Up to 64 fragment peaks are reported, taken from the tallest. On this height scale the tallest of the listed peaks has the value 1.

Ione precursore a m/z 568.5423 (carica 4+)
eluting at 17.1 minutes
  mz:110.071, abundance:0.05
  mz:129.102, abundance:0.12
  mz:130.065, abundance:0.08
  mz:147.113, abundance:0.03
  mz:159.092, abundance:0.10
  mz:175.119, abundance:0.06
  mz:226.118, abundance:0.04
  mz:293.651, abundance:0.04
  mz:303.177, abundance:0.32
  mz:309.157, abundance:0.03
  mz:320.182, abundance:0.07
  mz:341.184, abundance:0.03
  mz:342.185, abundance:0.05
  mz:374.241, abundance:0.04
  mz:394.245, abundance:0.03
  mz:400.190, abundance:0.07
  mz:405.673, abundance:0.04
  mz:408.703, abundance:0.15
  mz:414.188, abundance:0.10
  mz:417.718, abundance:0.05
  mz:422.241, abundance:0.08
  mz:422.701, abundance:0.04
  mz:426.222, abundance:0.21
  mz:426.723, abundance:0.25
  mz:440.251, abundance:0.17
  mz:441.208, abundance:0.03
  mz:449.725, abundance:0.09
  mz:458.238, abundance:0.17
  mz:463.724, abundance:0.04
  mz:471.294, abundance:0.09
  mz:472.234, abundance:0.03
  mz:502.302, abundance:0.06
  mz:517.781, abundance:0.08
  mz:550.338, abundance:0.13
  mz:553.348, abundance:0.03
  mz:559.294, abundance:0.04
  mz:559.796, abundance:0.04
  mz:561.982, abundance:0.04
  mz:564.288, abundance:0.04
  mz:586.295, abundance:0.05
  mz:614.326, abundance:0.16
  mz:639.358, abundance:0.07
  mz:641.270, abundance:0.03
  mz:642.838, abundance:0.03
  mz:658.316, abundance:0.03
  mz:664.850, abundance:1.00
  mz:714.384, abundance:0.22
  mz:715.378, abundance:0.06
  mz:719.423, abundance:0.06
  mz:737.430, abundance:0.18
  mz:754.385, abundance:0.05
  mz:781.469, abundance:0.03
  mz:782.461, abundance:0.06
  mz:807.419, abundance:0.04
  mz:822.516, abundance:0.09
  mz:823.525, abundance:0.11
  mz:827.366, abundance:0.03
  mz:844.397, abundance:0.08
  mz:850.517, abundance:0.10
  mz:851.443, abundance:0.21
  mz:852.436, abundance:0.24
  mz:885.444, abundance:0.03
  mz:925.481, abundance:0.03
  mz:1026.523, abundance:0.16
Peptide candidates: {"KDKDGNWVTSVRPTTPADQR": "90%"}
Chemical formula: C96H155N31O33
Matched intensity: 40%
Organism: Akkermansia muciniphila
Neutral mass: 2270.140 Da
Order taken from the database: K1-N6, S10-R12, P13-T15, P16-D18
Fragment assignments:
immonium W	159.092
y1	175.119
b2-18	226.118
y5^2	293.651
y2	303.177
y3-18	400.190
b7-17^2	414.188
b7^2	422.701
b8-17^2	463.724
b8^2	472.234
p-17^4	564.288
y5	586.295
y11^2	614.326
b6	658.316
y12^2	664.850
y13^2	714.384
y14^2	807.419
b7-17	827.366
b7	844.397
y8	885.444

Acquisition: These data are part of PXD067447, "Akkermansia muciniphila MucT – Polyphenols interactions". Sampled organism(s): Akkermansia muciniphila ATCC BAA-835. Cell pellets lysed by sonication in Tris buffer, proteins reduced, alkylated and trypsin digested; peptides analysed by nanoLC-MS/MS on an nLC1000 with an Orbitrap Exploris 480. Experimental condition: strain: MucT (ATCC BAA-835); material: cells; medium: basal medium; treatment: vehicle control; time: 12 h. Peptides were generated by digestion with trypsin. The fragmentation method was HCD, and the measurements were made on Orbitrap Exploris 480.